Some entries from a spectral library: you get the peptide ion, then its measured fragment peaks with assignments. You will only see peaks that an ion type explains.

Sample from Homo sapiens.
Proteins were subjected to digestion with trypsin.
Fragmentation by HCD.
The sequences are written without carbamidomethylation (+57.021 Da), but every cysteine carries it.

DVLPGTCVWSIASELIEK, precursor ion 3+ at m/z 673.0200
147.113   28 [y1],
159.091   52 [imm(W)],
173.128   26 [internal SI-CO],
183.112   10 [internal SI-H2O],
187.107   100 [a2],
201.124   40 [internal SI],
215.102   96 [b2],
215.140   22 [internal EL-CO],
243.134   12 [internal EL],
256.129   9 [internal PGT],
258.145   24 [y2-H2O],
276.156   12 [y2],
328.186   12 [b3],
389.233   10 [y3],
416.160   11 [internal PGTC],
515.230   11 [internal PGTCV],
631.365   7 [y5],
718.395   33 [y6],
789.439   51 [y7],
845.439   11 [y15 2+],
902.512   13 [y8],
989.541   39 [y9],
1175.616   28 [y10]
Certainty: confident, 99%